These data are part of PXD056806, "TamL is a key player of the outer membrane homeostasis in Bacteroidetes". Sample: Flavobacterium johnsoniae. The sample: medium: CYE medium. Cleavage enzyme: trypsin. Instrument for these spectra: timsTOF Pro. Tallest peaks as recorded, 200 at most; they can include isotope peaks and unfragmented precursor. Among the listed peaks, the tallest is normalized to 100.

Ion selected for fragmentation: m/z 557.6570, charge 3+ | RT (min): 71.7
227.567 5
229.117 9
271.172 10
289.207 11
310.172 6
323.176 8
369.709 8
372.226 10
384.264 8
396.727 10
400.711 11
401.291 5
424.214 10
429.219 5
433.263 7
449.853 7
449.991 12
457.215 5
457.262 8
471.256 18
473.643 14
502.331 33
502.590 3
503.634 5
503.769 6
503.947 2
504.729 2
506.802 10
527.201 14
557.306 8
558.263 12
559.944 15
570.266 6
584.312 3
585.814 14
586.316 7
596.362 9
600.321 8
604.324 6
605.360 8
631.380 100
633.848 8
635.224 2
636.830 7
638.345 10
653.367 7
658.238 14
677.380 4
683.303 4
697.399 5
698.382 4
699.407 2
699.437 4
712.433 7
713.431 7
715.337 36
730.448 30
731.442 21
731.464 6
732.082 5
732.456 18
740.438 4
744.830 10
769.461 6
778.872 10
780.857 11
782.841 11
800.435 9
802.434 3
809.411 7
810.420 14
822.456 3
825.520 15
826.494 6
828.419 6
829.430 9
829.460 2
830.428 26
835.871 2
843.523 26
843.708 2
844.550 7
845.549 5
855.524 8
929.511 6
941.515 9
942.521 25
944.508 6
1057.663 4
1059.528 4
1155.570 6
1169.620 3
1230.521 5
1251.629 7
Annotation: 271.172 = y2-NH3 | 372.226 = b3 | 384.264 = y3-NH3 | 401.291 = y3 | 457.215 = internal PDMI | 457.262 = internal ETII | 471.256 = b8^2 | 502.331 = y4 | 584.312 = b5 | 631.380 = y5 | 712.433 = y6-H2O | 713.431 = y6-H2O M+1 | 715.337 = b6 | 730.448 = y6 | 769.461 = y13-H2O^2 | 800.435 = a7 | 810.420 = b7-H2O | 825.520 = y7-H2O | 826.494 = y7-NH3 | 828.419 = b7 | 843.523 = y7 | 941.515 = b8 | 1169.620 = b10
Candidate: DKKPDMILVETIIR
Reliability: 99%
Modified residues: none
Calculated mass: 1669.9437 Da
Precursor mass error: +3.3 ppm
Intensity explained: 40%
Cleavages seen: 8 of 13
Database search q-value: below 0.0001
Protein: Uncharacterized protein (Fjoh_1486, A5FJV6)
Position in protein: 480-493
Observed mass: 1669.949 Da